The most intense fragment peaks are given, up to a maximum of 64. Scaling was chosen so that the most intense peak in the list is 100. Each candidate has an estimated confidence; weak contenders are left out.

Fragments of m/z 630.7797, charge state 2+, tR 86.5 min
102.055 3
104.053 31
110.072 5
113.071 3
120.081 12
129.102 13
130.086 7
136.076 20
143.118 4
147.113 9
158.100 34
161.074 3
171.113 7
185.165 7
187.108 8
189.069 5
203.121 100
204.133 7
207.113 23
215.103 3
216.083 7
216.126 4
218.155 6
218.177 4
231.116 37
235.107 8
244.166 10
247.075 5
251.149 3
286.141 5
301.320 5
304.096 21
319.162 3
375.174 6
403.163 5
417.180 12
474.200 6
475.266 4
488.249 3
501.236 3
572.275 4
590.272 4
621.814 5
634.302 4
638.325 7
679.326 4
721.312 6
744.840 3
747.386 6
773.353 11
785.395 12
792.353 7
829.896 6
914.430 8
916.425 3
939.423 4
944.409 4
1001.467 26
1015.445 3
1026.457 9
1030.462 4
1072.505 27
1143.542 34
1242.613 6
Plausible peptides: {"AYSFAMGCWPK": "very high"}
Elemental formula: C59H81N13O14S2
Calculated monoisotopic mass: 1259.5467 Da
Precursor error: -1.5 ppm
Explained intensity: 24%
Backbone bonds with an ion: 7 of 10
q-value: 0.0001
Residues the ladder does not order: A1-Y2, G7-W9
Fragment annotation: 104.053 imm. M, 120.081 imm. F, 129.102 y1-18, 130.086 y1-17, 136.076 imm. Y, 147.113 y1, 207.113 a2, 235.107 b2, 244.166 y2, 590.272 y5, 721.312 y6, 792.353 y7, 939.423 y8, 1026.457 y9
Likely co-fragmented peptide: MVIGMDVAASEFYRDGK, charge 3, m/z 630.30; its peaks: 204.133 y2, 231.116 b2, 319.162 y3, 475.266 y4, 638.325 y5, 785.395 y6, 1001.467 y8, 1072.505 y9, 1143.542 y10, 1242.613 y11

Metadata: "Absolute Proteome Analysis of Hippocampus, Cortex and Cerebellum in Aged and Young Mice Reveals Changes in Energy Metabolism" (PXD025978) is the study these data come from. organism=Mus musculus. Recorded for this sample: strain: C57BL/10J; extract: SDS lysate, MED FASP LysC and trypsin digest. The digesting enzyme was trypsin. Precursors were fragmented using HCD; instrument: Q Exactive HF.